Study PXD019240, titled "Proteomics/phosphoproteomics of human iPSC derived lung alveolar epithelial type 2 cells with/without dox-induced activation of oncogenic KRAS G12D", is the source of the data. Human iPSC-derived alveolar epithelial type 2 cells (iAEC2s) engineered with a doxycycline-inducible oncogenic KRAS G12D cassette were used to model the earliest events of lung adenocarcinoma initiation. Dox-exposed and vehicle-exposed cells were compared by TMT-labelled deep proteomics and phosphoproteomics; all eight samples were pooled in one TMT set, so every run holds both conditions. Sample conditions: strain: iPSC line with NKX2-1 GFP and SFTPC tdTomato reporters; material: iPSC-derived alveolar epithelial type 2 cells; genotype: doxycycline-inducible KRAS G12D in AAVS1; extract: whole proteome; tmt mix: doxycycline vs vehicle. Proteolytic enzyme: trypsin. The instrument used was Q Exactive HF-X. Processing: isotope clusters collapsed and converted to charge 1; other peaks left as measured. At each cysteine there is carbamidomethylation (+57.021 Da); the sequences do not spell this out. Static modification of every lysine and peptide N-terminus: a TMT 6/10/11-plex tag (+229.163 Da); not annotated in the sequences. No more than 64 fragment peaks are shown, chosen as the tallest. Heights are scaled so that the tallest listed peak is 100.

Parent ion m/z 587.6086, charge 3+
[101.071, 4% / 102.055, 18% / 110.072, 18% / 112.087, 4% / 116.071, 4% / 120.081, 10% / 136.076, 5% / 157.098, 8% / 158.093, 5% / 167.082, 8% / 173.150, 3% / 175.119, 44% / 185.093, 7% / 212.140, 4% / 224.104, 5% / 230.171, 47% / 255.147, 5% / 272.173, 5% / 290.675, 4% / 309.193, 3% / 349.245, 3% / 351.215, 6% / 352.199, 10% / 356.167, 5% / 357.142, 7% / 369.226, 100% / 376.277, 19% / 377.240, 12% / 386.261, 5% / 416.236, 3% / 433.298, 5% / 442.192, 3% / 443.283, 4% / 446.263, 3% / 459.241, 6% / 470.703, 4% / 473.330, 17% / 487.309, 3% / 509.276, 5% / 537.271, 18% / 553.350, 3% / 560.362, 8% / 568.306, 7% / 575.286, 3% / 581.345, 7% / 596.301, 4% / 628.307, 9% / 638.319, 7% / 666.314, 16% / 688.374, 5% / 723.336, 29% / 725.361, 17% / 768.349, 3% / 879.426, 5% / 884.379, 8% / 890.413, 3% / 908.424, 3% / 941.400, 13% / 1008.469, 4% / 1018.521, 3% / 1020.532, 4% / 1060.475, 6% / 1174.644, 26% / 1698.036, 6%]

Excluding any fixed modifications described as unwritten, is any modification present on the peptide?
No, none.

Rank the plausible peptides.
FCEGPSEPSGDPPR [very high]

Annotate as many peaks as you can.
y3 369.226 | tag ion 230.171 | y1 175.119 | b4 723.336 | b2 537.271 | E immonium 102.055 | y7 725.361 | b3 666.314 | b1 377.240 | F immonium 120.081 | y3-NH3 352.199 | y6 628.307 | internal-PS-H2O 167.082 | internal-PS-CO 157.098 | a3 638.319 | internal-PSGD 357.142 | internal-PS 185.093 | y3-H2O 351.215 | y2 272.173 | y1-NH3 158.093 | y2-NH3 255.147 | a2 509.276 | R-NH3 immonium 112.087 | a1 349.245

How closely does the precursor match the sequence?
Compared with the calculated m/z (587.6086), the error amounts to +0.1 ppm.

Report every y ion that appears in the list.
y1, y2, y3, y6 and y7.

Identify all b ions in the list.
b1, b2, b3 and b4.

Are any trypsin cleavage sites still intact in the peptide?
Missed sites: 0.